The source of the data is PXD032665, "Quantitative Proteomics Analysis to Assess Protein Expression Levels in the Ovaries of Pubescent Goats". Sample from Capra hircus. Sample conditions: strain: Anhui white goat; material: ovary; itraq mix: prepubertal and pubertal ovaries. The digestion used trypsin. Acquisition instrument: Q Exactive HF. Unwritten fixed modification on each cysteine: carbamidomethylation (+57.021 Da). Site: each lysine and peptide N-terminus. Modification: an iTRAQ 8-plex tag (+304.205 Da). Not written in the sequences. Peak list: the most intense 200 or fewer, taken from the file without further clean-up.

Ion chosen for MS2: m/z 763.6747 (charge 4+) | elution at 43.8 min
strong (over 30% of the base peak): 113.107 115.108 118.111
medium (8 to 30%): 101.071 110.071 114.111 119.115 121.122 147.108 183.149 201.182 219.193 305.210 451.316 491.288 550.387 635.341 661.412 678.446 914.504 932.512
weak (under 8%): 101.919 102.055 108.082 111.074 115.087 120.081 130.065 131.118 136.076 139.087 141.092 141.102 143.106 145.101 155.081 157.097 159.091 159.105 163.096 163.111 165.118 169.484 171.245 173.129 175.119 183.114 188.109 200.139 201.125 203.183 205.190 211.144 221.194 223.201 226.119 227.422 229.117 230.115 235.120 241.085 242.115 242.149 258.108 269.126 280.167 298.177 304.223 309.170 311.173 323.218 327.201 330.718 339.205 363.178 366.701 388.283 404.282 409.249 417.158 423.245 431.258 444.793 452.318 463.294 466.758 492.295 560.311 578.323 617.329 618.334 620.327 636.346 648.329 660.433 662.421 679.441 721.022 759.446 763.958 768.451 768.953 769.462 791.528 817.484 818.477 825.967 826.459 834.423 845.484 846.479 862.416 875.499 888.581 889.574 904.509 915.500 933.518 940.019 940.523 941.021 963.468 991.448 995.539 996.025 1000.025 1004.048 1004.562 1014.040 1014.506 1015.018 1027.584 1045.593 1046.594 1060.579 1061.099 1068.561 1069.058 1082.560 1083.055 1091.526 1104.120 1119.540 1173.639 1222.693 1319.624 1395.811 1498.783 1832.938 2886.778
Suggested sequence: WSGPLSLQEVDERPQHPLQVK
Est. probability: 99%
Alternative assignments: n/a
Mods: only the fixed ones
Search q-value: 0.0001
Neutral mass: 3050.670 Da
Order taken from the database: P4-L5, E12-Q15
Peak labels: 101.07 imm Q; 102.06 imm E; 110.07 imm H; 111.07 imm H 13C; 113.11 reporter ion; 114.11 reporter ion; 115.11 reporter ion; 118.11 reporter ion; 119.12 reporter ion; 121.12 reporter ion; 155.08 int. GP; 159.09 imm W; 173.13 int. LS-CO; 183.11 int. LS-H2O; 183.15 int. PL-CO; 201.13 int. LS; 211.14 int. PL; 226.12 int. PQ; 229.12 int. EV; 230.12 int. QE-CO; 235.12 int. HP; 242.12 int. SGP; 242.15 int. LQ; 258.11 int. QE; 280.17 int. PLS-H2O; 298.18 int. PLS; 305.21 intact tag; 363.18 int. PQH; 444.79 y5++; 451.32 y1; 452.32 y1 13C; 463.29 a1; 491.29 b1; 492.30 b1 13C; 550.39 y2; 560.31 b2-H2O; 578.32 b2; 617.33 b3-H2O; 618.33 b3-H2O 13C; 635.34 b3; 636.35 b3 13C; 660.43 y3-H2O; 661.41 y3-NH3; 662.42 y3-NH3 13C; 678.45 y3; 759.45 y10-H2O++; 768.45 y10++; 768.95 y10++ 13C; 791.53 y4; 817.48 a5; 825.97 y11++; 845.48 b5; 875.50 y12++; 888.58 y5; 914.50 b6-H2O; 915.50 b6-H2O 13C; 932.51 b6; 933.52 b6 13C; 940.02 y13++; 940.52 y13++ 13C; 941.02 y13++ 13C2; 995.54 y14-NH3++; 1004.05 y14++; 1014.04 b15++; 1027.58 b7-H2O; 1045.59 b7; 1046.59 b7 13C; 1060.58 y15++; 1082.56 b16++; 1083.06 b16++ 13C; 1104.12 y16++; 1173.64 b8; 1498.78 b11-H2O